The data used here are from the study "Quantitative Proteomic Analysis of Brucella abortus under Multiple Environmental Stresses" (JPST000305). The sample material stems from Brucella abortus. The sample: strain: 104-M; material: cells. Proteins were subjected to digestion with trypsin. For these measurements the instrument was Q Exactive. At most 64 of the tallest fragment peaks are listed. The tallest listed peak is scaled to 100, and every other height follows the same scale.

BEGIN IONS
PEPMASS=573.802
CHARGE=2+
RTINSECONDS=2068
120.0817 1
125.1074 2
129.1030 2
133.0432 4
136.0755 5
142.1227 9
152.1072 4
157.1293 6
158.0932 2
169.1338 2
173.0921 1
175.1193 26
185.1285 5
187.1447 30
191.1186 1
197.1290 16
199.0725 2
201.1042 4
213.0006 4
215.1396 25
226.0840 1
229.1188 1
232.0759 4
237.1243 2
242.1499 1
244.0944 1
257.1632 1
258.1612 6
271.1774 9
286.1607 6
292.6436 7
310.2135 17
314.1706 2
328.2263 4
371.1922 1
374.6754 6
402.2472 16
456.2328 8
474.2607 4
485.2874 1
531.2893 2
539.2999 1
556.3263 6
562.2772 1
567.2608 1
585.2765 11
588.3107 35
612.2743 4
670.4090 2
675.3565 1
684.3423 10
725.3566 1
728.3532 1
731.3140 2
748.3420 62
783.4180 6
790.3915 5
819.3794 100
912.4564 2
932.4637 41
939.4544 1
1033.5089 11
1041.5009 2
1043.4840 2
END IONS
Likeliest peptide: LTIAC(+57.02)GEGAVR, probability 99%
Molecular formula: C47H83N15O16S | Intensity explained: 73% | Bonds covered: 8 of 10 | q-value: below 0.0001 | From protein: Methionyl-tRNA formyltransferase (fmt, Q576T0)
Matched peaks: 175.1193 -> y1 +R | 402.2472 -> y4 +GAV | 531.2893 -> y5 +E | 588.3107 -> y6 +G | 748.3420 -> y7 +C(+57.02) | 374.6754 -> y7²⁺ | 819.3794 -> y8 +A | 932.4637 -> y9 +I | 1033.5089 -> y10 +T | 215.1396 -> b2 +LT | 328.2263 -> b3 +I | 158.0932 -> y1-NH3 | 257.1632 -> y2-NH3 | 731.3140 -> y7-NH3 | 197.1290 -> b2-H2O | 310.2135 -> b3-H2O | 187.1447 -> a2 | 185.1285 -> int(IA) | 226.0840 -> int(GEG-H2O) | 232.0759 -> int(AC(+57.02)) | 244.0944 -> int(GEG) | 133.0432 -> immonium C(cam)